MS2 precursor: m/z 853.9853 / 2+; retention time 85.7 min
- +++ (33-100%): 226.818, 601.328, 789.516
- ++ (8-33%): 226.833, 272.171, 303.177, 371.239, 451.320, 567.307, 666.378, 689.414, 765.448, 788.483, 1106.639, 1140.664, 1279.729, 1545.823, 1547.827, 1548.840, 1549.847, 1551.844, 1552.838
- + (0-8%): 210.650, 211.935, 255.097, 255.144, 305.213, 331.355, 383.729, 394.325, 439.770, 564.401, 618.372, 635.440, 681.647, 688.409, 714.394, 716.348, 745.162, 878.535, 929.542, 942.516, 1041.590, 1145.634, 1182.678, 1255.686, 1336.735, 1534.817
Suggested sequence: [TMTpro]-FDVVLIDTEVPR
Confidence in the match: firm, 99%
Modified residues: a TMTpro tag on the N-terminus
Precursor mass error: -0.9 ppm
Cleavages seen: 9 of 11
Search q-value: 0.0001
From protein: Putative transcriptional regulator (Bd3101, Q6MIQ0)
Residues: 63-74
Order not fixed by the main ion series: T8-E9, P11-R12
What each peak is: 255.144 (y2-NH3), 272.171 (y2), 305.213 (cleaved tag), 371.239 (y3), 567.307 (b2), 601.328 (y5), 666.378 (b3), 716.348 (y6), 765.448 (b4), 878.535 (b5), 942.516 (y8), 1041.590 (y9), 1106.639 (b7), 1140.664 (y10), 1255.686 (y11), 1336.735 (b9)
Probable second peptide in the scan: [TMTpro]-EALAVLDEHPGPVALIITDQR [z=3] - 303.177 (y2), 618.372 (b3), 689.414 (b4), 788.483 (b5), 929.542 (y8), 1145.634 (b8), 1182.678 (y11), 1279.729 (y12)

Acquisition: Sample organism: Bdellovibrio bacteriovorus HD100. Sample conditions: strain: HD100 and K-12 MG1655; material: cell pellet; genotype: wild type; medium: Ca/HEPES buffer. enzyme=trypsin. Run on Orbitrap Fusion Lumos.